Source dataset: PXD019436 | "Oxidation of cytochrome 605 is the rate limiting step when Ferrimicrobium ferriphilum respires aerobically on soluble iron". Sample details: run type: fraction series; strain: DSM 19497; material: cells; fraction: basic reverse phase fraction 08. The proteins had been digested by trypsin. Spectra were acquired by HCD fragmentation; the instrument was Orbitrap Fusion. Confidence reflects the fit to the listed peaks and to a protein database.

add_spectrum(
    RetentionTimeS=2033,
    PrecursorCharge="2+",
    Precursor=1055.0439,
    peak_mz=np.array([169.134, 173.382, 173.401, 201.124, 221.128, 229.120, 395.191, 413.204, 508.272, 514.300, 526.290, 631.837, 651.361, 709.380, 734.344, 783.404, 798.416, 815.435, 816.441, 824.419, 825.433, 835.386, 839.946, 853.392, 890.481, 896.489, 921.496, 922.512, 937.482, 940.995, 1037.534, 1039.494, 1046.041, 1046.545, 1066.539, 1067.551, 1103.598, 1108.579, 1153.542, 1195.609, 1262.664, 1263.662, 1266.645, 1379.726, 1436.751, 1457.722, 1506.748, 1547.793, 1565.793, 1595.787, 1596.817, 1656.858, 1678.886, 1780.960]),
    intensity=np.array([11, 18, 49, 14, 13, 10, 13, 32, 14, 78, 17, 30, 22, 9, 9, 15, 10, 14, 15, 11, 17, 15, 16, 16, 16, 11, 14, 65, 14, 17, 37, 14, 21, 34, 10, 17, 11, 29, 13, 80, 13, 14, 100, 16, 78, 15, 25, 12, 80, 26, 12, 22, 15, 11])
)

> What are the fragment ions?
514.300: y_4+ | 651.361: y_5+ +H | 922.512: y_8+ +GTL | 1037.534: y_9+ +D | 1108.579: y_10+ +A | 1195.609: y_11+ +S | 1266.645: y_12+ +A | 1379.726: y_13+ +L | 1436.751: y_14+ +G | 1565.793: y_15+ +E | 783.404: y_15++ | 1678.886: y_16+ +I | 839.946: y_16++ | 890.481: y_17++ +T | 940.995: y_18++ +T | 229.120: b_2+ +EV | 1595.787: b_16+ | 1547.793: y_15-H2O+ | 413.204: b_4-H2O+ | 526.290: b_5-H2O+ | 825.433: b_8-H2O+ | 896.489: b_9-H2O+ | 201.124: a_2+ | 1046.041: precursor-H2O++ | 1046.545: precursor-NH3++

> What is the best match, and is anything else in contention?
EVTTIEGLASADGTLHPLQ[Deamidated]R, 95%